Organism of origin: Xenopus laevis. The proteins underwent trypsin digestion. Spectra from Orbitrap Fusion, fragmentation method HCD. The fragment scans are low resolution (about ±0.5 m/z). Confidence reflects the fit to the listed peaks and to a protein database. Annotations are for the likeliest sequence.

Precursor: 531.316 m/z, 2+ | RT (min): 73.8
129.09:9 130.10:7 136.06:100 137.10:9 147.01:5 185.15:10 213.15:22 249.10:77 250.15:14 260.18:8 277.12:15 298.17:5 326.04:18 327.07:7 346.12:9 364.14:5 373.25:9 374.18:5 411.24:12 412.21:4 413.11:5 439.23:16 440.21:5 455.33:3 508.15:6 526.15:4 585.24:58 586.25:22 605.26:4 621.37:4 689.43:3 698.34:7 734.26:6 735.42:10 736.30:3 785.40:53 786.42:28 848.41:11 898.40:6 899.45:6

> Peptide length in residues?
Residue count: 9.

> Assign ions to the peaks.
147.01 [y1], 260.18 [y2], 373.25 [y3], 585.24 [y5], 698.34 [y6], 785.40 [y7], 277.12 [b2], 364.14 [b3], 689.43 [b6], 129.09 [y1-H2O], 346.12 [b3-H2O], 249.10 [a2], 586.25 [y5 iso1], 786.42 [y7 iso1]

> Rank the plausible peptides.
1. YLSIPDIIK [0.99]

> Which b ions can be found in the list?
b2, b3 and b6.